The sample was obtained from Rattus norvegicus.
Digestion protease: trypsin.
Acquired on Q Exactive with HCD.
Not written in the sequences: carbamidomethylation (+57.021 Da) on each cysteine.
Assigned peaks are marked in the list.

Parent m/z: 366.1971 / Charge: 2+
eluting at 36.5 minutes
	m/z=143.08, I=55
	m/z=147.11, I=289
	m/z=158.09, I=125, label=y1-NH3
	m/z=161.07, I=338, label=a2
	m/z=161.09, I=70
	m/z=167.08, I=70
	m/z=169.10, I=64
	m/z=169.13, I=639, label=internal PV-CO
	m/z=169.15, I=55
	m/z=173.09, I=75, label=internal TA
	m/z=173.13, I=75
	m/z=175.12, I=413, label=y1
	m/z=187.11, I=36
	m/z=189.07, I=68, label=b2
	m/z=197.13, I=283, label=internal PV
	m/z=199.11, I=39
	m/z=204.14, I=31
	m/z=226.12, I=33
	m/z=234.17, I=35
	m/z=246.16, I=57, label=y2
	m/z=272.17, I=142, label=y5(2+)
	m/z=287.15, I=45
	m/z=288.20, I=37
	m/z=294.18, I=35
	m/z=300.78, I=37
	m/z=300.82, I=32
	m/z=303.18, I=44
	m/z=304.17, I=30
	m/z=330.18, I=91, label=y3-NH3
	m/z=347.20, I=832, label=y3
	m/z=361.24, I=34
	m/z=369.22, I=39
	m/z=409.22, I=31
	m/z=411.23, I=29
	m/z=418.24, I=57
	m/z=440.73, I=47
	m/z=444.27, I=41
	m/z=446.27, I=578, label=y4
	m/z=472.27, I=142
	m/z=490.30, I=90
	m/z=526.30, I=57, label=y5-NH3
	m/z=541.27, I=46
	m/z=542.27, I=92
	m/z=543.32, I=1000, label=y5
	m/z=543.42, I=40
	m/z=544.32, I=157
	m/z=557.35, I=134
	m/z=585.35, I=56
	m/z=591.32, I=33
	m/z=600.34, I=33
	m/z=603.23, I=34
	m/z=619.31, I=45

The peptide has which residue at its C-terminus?
Arginine (R)

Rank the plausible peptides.
GMPVTAR
Estimated probability: 99%

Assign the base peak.
Peak m/z 543.32 -> y5: the last 5 residues (PVTAR), charge 1+.